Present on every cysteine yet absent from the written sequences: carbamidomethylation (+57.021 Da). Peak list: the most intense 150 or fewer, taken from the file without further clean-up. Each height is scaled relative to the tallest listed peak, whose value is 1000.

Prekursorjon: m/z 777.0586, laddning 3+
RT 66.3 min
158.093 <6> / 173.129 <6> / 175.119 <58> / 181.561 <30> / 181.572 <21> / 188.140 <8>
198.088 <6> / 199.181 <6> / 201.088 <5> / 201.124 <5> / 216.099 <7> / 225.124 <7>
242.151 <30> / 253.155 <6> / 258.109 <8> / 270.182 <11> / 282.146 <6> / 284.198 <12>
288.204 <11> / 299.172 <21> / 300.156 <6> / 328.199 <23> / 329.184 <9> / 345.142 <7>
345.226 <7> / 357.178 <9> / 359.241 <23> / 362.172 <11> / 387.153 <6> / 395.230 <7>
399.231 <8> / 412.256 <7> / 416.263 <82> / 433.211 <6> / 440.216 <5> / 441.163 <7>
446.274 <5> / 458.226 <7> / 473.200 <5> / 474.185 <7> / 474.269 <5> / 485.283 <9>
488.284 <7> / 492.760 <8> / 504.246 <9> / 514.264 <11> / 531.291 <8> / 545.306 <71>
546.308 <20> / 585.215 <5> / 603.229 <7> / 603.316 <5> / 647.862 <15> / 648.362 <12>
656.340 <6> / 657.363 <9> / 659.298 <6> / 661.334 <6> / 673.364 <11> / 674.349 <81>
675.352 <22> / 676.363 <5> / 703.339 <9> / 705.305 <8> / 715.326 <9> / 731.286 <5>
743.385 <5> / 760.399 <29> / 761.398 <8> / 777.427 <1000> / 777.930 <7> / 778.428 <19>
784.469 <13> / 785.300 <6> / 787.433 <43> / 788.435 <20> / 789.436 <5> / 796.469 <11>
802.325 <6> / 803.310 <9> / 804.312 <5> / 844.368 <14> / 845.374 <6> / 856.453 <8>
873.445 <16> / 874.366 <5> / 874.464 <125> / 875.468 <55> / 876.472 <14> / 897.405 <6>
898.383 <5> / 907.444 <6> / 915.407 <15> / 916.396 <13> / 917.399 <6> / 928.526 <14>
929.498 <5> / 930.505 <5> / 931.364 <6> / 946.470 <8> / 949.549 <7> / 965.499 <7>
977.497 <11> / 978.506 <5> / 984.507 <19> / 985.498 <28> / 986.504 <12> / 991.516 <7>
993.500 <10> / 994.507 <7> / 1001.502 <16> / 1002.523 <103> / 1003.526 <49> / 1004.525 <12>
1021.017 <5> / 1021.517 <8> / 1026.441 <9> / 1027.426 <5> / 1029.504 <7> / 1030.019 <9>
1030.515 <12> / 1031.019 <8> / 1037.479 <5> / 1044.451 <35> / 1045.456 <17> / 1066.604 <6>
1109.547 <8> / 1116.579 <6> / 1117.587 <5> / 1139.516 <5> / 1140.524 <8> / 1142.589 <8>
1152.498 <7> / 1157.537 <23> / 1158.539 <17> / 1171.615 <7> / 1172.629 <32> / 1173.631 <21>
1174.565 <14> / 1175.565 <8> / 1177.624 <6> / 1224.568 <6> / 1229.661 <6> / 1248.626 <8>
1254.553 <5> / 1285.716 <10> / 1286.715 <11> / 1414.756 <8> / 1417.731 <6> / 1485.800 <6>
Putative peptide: IQSEQEEAELK[Acetyl]QSLEGEAIR (secure)
Chemical formula: C97H161N27O39; Calculated mass: 2328.1445 Da; Matched intensity: 40%; Bonds covered: 17 of 19; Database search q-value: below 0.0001; Protein: Mannosyltransferase KTR6 (KTR6, P54070); Protein's organism: Saccharomyces cerevisiae; Residues whose order the peaks leave open: I1-Q2, Q5-E6
Peak annotations: y1 = 175.119 | y2 = 288.204 | y3 = 359.241 | y4 = 488.284 | y5 = 545.306 | y6 = 674.349 | y7 = 787.433 | y8 = 874.464 | y9 = 1002.523 | y10 = 1172.629 | y11 = 1285.716 | y12 = 1414.756 | y13 = 1485.800 | b2 = 242.151 | b3 = 329.184 | b4 = 458.226 | b6 = 715.326 | b7 = 844.368 | b8 = 915.407 | b9 = 1044.451 | b10 = 1157.537 | y1-NH3 = 158.093 | y6-H2O = 656.340 | y8-H2O = 856.453 | y9-H2O = 984.507 | y9-NH3 = 985.498 | y9-H2O++ = 492.760 | b2-NH3 = 225.124 | b4-H2O = 440.216 | b8-H2O = 897.405 | b8-NH3 = 898.383 | b9-H2O = 1026.441 | b9-NH3 = 1027.426 | b10-H2O = 1139.516 | SL-CO internal = 173.129 | QS-H2O internal = 198.088 | EA internal = 201.088 | SL internal = 201.124 | QS internal = 216.099 | EQ internal = 258.109 | LEG-H2O internal = 282.146 | LK[Acetyl] internal = 284.198 | K[Acetyl]Q internal = 299.172 | LEG internal = 300.156 | QSE internal = 345.142 | EQE internal = 387.153 | LK[Acetyl]Q internal = 412.256 | QSEQ internal = 473.200 | SEQE internal = 474.185 | y5 iso1 = 546.308 | y6 iso1 = 675.352 | y7 iso1 = 788.435 | y7 iso2 = 789.436 | b7 iso1 = 845.374 | y8 iso1 = 875.468 | y8 iso2 = 876.472 | y9-NH3 iso1 = 986.504 | y9 iso1 = 1003.526 | y9 iso2 = 1004.525 | b9 iso1 = 1045.456 | b10 iso1 = 1158.539 | y10 iso1 = 1173.631 | y11 iso1 = 1286.715

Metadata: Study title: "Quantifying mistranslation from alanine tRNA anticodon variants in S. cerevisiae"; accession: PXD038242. This sample is of Saccharomyces cerevisiae origin. Experimental condition: material: cells; medium: medium lacking leucine and uracil. Proteins were cut into peptides with trypsin. Instrument: Orbitrap Eclipse; fragmentation: HCD.